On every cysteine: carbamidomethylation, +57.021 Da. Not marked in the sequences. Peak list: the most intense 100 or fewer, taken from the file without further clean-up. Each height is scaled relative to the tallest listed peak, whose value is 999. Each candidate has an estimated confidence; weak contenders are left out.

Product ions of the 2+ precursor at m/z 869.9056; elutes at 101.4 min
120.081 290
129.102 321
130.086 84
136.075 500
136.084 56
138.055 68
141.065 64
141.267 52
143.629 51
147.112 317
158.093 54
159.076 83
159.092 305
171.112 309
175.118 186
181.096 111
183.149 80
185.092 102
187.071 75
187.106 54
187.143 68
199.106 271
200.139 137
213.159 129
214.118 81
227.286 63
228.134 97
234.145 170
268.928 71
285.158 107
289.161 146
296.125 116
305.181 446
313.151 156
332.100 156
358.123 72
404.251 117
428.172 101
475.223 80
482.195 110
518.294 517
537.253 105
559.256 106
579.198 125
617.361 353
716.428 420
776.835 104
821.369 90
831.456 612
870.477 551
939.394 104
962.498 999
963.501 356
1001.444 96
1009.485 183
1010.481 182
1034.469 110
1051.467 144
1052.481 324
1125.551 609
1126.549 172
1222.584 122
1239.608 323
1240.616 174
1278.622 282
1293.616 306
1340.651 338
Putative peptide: ADDPTNYMDVVNVASK (99%)
Modifications: none; Monoisotopic mass: 1737.7880 Da; Cleavages seen: 13 of 15; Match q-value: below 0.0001; Protein's organism: Mytilus edulis; Neutral mass: 1737.797 Da
Fragment ions: 147.112 (y1), 234.145 (y2), 305.181 (y3), 404.251 (y4), 518.294 (y5), 617.361 (y6), 716.428 (y7), 831.456 (y8), 962.498 (y9), 1125.551 (y10), 1239.608 (y11), 1340.651 (y12), 187.071 (b2), 129.102 (y1-18), 130.086 (y1-17), 1222.584 (y11-17), 159.076 (a2), 171.112 (int(VA)), 181.096 (int(PT-18)), 199.106 (int(PT)), 214.118 (int(VN)), 285.158 (int(NVA)), 313.151 (int(PTN)), 136.075 (Y immonium), 963.501 (y9 13C), 1126.549 (y10 13C), 1240.616 (y11 13C)

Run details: organism=Mytilus edulis. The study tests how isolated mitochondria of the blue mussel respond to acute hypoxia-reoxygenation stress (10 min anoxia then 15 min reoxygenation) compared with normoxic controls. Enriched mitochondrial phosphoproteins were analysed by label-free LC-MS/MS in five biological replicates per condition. The digestion used trypsin. Note that the instrument was Q Exactive.